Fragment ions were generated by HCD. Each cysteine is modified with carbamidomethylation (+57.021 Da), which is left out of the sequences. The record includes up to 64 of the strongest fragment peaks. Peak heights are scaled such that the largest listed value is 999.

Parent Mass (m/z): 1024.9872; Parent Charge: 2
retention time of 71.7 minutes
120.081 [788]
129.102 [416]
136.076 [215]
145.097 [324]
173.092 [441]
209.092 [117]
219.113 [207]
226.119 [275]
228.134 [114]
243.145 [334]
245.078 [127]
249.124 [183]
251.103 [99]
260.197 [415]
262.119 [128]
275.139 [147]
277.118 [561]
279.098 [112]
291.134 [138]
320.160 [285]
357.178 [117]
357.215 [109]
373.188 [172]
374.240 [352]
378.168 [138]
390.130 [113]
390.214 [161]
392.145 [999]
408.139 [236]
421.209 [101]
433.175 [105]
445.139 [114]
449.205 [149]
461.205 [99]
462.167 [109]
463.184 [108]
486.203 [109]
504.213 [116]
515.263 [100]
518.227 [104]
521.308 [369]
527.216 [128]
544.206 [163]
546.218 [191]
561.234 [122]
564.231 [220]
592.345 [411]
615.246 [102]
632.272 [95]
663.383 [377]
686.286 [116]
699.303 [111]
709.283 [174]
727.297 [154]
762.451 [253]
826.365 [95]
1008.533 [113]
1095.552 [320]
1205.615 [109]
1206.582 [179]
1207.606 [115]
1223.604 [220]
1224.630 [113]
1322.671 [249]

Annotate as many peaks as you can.
260.197,y2+
374.240,y3+
521.308,y4+
592.345,y5+
663.383,y6+
762.451,y7+
1095.552,y10+
1223.604,y11+
1322.671,y12+
173.092,b2+
320.160,b3+
449.205,b4+
564.231,b5+
727.297,b6+
826.365,b7+
357.215,y3-NH3+
1206.582,y11-NH3+
546.218,b5-H2O+
709.283,b6-H2O+
145.097,a2+
421.209,a4+
699.303,a6+
219.113,int(AF)
228.134,int(VQ)
243.145,int(NK)
245.078,int(ED)
249.124,int(FE-CO)
251.103,int(DY-CO)
262.119,int(FN)
277.118,int(FE)
279.098,int(DY)
357.178,int(DVAA)
378.168,int(DYV)
390.130,int(EDY-H2O)
390.214,int(FNK)
392.145,int(FED)
408.139,int(EDY)
433.175,int(SMDV)
462.167,int(QSMD)
463.184,int(AFED)
120.081,immonium F
136.076,immonium Y

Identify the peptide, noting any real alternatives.
* TAFEDYVQSMDVAAFNKI (99%)

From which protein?
Elongation factor 1-beta (EEF1B2, P24534), residues 208 to 225.

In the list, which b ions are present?
b2, b3, b4, b5, b6 and b7.